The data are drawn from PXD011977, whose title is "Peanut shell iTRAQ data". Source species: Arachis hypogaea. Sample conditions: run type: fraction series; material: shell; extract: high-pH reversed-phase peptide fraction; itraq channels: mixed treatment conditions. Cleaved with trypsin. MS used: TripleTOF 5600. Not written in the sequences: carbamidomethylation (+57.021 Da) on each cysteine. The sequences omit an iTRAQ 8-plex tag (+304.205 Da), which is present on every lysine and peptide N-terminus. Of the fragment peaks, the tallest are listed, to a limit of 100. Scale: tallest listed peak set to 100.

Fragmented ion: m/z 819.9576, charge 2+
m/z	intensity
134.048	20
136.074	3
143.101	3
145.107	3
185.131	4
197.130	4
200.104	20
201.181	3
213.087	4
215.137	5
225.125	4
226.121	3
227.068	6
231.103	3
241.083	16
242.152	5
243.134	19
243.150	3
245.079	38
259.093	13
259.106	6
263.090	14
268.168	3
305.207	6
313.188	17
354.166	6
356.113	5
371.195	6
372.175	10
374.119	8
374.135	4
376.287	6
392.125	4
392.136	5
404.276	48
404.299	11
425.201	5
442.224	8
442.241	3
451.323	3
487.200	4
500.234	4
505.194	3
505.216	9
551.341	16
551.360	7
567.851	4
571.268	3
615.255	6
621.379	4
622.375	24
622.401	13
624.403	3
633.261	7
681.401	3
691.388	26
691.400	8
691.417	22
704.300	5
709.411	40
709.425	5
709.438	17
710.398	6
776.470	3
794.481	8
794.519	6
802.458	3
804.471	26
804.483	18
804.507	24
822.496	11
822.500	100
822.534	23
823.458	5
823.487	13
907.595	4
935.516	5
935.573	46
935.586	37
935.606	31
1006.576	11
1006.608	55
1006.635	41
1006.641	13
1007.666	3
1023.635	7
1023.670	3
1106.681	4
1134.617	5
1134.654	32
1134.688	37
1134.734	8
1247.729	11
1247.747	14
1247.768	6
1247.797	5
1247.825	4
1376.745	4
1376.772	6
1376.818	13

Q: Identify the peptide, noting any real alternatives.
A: VFASIIAQLEED
Confidence: 99%

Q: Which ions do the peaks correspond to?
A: y2-H2O+ = 245.079; y2+ = 263.090; int IAQ = 313.188; int LEE-H2O = 354.166; int QLE = 371.195; int LEE = 372.175; y3-H2O+ = 374.119; a1+ = 376.287; y3+ = 392.125; b1+ = 404.276; y4-H2O+ = 487.200; int QLEE = 500.234; y4+ = 505.216; b2+ = 551.341; y5-H2O+ = 615.255; b3+ = 622.375; y5+ = 633.261; b4-H2O+ = 691.400; y6+ = 704.300; b4+ = 709.425; b5-H2O+ = 804.483; b5+ = 822.500; a6+ = 907.595; b6+ = 935.586; b7+ = 1006.635; a8+ = 1106.681; b8+ = 1134.688; b9+ = 1247.768; b10+ = 1376.818

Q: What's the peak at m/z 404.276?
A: The peak at m/z 404.276 belongs to b1+, i.e. the first residue (V), charge 1+.